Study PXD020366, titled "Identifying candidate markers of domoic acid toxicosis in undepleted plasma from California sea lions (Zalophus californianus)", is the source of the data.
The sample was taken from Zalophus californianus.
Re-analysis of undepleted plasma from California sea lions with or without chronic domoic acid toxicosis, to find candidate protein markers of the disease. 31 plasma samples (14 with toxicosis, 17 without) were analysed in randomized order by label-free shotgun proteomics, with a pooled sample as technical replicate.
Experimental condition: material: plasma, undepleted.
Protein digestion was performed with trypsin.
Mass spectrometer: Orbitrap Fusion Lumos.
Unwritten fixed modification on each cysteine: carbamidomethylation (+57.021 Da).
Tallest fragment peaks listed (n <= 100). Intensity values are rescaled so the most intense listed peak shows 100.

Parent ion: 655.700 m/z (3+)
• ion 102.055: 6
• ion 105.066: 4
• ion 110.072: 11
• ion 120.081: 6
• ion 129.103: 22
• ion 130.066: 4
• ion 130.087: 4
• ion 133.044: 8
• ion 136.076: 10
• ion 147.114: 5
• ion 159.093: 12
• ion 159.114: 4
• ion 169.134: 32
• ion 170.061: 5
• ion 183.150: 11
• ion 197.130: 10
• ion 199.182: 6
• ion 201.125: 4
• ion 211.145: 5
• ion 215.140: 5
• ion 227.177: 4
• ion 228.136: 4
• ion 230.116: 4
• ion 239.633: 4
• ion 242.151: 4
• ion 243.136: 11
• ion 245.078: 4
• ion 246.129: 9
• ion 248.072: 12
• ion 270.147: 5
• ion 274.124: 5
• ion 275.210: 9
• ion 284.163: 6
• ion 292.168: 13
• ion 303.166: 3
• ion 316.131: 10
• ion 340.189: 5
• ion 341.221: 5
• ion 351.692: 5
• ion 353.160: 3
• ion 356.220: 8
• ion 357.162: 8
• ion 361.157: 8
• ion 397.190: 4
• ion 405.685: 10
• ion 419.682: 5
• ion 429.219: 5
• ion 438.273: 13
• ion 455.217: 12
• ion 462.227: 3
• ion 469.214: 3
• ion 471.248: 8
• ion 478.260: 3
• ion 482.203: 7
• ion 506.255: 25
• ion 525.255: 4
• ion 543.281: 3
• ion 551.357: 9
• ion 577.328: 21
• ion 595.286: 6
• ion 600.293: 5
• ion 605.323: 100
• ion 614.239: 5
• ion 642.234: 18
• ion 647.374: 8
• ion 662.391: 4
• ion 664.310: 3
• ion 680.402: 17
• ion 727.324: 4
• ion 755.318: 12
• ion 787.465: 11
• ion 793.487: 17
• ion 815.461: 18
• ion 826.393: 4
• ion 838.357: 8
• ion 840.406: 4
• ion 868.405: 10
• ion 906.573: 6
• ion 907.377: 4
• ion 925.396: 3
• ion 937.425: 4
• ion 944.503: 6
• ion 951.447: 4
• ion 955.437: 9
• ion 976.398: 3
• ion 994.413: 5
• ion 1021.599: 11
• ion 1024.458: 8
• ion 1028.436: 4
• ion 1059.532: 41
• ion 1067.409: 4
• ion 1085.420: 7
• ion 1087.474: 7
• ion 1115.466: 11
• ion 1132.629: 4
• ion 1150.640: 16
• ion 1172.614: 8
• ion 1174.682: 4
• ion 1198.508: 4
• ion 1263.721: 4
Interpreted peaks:
y1	147.114
y2	275.210
y3	438.273
y4	551.357
y5	680.402
y6	793.487
y7	906.573
y8	1021.599
y9	1150.640
y10	1263.721
b3	506.255
b4	605.323
b4^2+	303.166
b5^2+	351.692
b6	815.461
b7	944.503
b8	1059.532
b9	1172.614
y1-18	129.103
y1-17	130.087
y5-18	662.391
y9-18	1132.629
a3	478.260
a4	577.328
a6	787.465
internal PIE	340.189
internal LLE	356.220
internal PIED	455.217
internal IEDL	471.248
E immonium	102.055
Y immonium	136.076
W immonium	159.093
First choice: RWYVPIEDLLEIYKK
Probability: 0.99
Modified residues: none
Formula: C95H145N21O24
Matched intensity: 50%
Backbone bonds with an ion: 12 of 14
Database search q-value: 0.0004
Source protein: Phosphatidylinositol-glycan-specific phospholipase D (GPLD1, A0A6J2DMD4)
Location: 184-198
Taxon: Zalophus californianus
Observed mass: 1964.078 Da